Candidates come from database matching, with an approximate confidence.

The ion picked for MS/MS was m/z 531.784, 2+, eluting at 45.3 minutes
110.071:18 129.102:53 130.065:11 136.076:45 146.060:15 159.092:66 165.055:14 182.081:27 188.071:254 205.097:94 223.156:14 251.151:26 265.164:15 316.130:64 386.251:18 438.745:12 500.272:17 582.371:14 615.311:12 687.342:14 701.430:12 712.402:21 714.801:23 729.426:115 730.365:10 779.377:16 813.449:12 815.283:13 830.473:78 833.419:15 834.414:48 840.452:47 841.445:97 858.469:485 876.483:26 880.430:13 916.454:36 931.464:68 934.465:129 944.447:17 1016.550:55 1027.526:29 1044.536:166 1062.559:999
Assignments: precursor+ at 1062.56 | b(7)+ at 858.47 | y(7)+ at 934.47 | b(6)+ at 729.43 | b(7)-NH3+ at 841.45 | y(1)+ at 205.10 | a(7)+ at 830.47 | imm W at 159.09 | y(2)-H2O+ at 316.13 | b(7)-H2O+ at 840.45 | y(7)-H2O+ at 916.45 | b(6)-NH3+ at 712.40 | b(3)+ at 386.25 | y(6)+ at 833.42 | b(5)-H2O+ at 582.37 | a(6)+ at 701.43
ID: KTRITEEW (prob. 99%)
Mods: none; Monoisotopic mass: 1061.5506 Da; Share of listed intensity explained: 69%; Protein: FYVE, RhoGEF and PH domain-containing protein 3 (FGD3, Q5JSP0); Residues: 220-227; Organism: Homo sapiens; Precursor neutral mass: 1061.553 Da; Order taken from the database: I4-E6

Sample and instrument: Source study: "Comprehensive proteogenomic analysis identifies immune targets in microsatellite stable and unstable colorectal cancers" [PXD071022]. The sample was obtained from Homo sapiens. Sample conditions: material: primary tumor tissue (colon); clinical group: colorectal adenocarcinoma; extract: HLA class I peptides (W6/32 immunoprecipitation). Protease treatment was omitted before the peptides were measured. Measured on Orbitrap Ascend.